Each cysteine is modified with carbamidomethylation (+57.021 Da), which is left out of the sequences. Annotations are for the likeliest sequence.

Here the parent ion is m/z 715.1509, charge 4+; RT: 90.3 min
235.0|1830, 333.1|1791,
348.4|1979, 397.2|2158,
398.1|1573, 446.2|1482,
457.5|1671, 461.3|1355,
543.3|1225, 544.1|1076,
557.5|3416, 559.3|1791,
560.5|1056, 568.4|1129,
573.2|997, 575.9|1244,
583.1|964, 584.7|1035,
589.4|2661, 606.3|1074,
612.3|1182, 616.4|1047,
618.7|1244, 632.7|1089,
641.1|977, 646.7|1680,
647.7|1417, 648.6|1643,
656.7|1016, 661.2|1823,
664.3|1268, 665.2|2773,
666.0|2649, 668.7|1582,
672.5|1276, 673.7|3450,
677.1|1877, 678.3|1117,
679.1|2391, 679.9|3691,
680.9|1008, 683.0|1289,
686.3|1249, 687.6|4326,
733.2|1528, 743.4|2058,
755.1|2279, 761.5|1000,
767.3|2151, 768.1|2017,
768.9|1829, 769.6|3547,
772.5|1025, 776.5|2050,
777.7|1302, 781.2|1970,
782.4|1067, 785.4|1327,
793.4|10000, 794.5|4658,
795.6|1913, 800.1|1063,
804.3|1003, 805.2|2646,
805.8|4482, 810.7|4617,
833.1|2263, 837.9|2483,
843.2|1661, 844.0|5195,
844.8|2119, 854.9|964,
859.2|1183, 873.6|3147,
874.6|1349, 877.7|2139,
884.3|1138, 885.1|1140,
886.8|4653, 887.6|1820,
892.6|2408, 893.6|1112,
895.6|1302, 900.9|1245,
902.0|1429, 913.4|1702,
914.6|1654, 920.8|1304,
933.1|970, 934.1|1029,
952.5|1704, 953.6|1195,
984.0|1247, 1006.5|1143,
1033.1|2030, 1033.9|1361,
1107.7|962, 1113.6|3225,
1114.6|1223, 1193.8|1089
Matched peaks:
333.1  y3
446.2  y4
557.5  b10^2+
559.3  y5
616.4  b6
687.6  b12^2+
793.4  y7
794.5  y7 13C
805.8  y21^3+
833.1  b14^2+
844.0  y22^3+
886.8  y23^3+
892.6  y8
893.6  y8 13C
1033.1  b18^2+
1113.6  b10
1114.6  b10 13C
1193.8  y11
Ranked matches:
1. SLKDTAERVLPYYKSTIVPHILKGE | confident
Intensity explained: 29%
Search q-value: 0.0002
Protein's organism: Schizosaccharomyces pombe
Measured neutral mass: 2856.574 Da
Order not shown by the fragments: S1-L2, T5-A6, E7-L10, P11-Y12, Y13-K14, S15-I17, P19-H20, K23-E25

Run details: Source species: Schizosaccharomyces pombe OY26. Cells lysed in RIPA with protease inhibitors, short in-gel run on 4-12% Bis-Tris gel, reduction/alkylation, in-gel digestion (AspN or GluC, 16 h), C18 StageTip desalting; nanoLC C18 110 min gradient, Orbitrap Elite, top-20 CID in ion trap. Conditions of this sample: strain: oy26; material: whole cell lysate; extract: in-gel digest with GluC. Proteins were digested with Glu-C. The instrument was LTQ Orbitrap Elite, and the fragmentation method was CID. The fragment scans are low resolution (about ±0.5 m/z).